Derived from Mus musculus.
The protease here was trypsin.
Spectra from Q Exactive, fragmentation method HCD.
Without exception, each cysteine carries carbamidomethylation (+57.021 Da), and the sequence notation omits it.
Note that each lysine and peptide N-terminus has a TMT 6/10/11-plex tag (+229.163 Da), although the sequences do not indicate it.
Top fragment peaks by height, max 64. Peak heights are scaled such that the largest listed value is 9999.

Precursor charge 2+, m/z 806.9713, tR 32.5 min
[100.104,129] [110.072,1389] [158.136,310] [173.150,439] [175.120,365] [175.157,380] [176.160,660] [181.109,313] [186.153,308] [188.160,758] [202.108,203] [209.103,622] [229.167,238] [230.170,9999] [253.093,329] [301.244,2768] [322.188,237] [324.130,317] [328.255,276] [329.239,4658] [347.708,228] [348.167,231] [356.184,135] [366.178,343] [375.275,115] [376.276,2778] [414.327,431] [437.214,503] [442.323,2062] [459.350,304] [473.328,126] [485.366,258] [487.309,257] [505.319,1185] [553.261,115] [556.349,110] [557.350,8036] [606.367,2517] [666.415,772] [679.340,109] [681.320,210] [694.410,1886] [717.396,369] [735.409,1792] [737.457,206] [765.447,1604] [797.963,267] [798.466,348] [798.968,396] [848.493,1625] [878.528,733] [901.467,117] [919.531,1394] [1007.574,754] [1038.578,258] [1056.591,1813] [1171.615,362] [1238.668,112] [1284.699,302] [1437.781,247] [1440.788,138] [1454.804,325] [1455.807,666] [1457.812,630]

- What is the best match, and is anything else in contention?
  * VIDHAIETEK: 0.99

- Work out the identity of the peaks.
  110.072 is H immonium | 181.109 is int HA-CO | 209.103 is int HA | 230.170 is tag ion | 253.093 is int DH | 301.244 is a1 | 322.188 is int HAI | 324.130 is int DHA | 329.239 is b1 | 366.178 is int IDH | 376.276 is y1 | 414.327 is a2 | 437.214 is int IDHA | 442.323 is b2 | 487.309 is y2-H2O | 505.319 is y2 | 557.350 is b3 | 606.367 is y3 | 666.415 is a4 | 694.410 is b4 | 717.396 is y4-H2O | 735.409 is y4 | 737.457 is a5 | 765.447 is b5 | 797.963 is precursor-H2O++ | 798.466 is precursor-H2O++ iso1 | 798.968 is precursor-H2O++ iso2 | 848.493 is y5 | 878.528 is b6 | 919.531 is y6 | 1007.574 is b7 | 1038.578 is y7-H2O | 1056.591 is y7 | 1171.615 is y8 | 1284.699 is y9

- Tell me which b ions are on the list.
  b1, b2, b3, b4, b5, b6 and b7.

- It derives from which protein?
  Spectrin beta chain, erythrocytic (Sptb, P15508), residues 293 to 302.

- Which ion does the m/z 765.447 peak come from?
  The peak at m/z 765.447 is assigned to b5, which represents the first 5 residues (VIDHA), charge 1+.

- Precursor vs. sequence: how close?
  The calculated value is m/z 806.9692, and the resulting error is +2.7 ppm.